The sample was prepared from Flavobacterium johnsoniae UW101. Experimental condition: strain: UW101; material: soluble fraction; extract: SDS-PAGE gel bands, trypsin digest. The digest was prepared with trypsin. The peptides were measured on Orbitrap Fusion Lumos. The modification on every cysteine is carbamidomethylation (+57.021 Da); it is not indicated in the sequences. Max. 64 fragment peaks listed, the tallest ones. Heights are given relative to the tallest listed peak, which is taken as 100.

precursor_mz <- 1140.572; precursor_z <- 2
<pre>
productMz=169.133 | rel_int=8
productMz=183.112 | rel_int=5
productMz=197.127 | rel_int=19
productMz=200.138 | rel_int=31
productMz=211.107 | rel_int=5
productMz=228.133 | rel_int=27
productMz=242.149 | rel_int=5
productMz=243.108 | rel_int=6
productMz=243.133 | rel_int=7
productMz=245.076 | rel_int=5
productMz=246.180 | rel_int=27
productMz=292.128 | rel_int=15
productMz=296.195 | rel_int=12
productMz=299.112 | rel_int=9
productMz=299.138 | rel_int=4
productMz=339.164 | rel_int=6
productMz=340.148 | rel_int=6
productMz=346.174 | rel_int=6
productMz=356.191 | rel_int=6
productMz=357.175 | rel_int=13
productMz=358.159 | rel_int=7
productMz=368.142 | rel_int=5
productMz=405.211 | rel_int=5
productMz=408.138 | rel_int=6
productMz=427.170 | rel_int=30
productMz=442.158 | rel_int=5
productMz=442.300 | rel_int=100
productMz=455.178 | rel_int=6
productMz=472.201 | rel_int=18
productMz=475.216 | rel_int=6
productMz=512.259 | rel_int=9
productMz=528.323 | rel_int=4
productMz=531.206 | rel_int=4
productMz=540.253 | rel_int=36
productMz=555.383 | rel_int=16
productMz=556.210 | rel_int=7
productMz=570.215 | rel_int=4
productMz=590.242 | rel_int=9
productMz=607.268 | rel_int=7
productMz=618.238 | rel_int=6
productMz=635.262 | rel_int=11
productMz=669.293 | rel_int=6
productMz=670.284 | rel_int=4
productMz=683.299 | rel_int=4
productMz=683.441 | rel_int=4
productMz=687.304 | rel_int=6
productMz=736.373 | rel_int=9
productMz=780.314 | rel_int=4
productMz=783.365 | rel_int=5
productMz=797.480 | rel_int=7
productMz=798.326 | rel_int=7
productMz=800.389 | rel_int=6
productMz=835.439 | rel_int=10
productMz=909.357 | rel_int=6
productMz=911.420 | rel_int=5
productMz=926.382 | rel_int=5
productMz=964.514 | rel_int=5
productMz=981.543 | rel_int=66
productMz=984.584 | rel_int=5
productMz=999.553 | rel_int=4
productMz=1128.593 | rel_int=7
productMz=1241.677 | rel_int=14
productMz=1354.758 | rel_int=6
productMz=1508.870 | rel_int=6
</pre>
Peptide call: NLEDYYQILEW(ox)NQLPVVK
How sure: fairly confident
Modifications: oxidation on W11 | Monoisotopic mass: 2279.1474 Da | Share of listed intensity explained: 63% | Bond coverage: 14 of 17 | Neutral mass: 2279.129 Da | Order taken from the database: N1-L2, P15-V16, V17-K18
Fragment ions:
246.180: y2
442.300: y4
555.383: y5
683.441: y6
797.480: y7
999.553: y8
1128.593: y9
1241.677: y10
1354.758: y11
228.133: b2
357.175: b3
472.201: b4
635.262: b5
798.326: b6
926.382: b7
211.107: b2-NH3
339.164: b3-H2O
340.148: b3-NH3
455.178: b4-NH3
618.238: b5-NH3
780.314: b6-H2O
909.357: b7-NH3
200.138: a2
607.268: a5
169.133: PV-CO internal
197.127: PV internal
242.149: QI internal
243.108: NQ internal
243.133: LE internal
245.076: ED internal
292.128: YQ internal
296.195: PVV internal
356.191: NQL internal
358.159: LED internal
405.211: YQI internal
408.138: EDY internal
442.158: DYY internal
570.215: DYYQ internal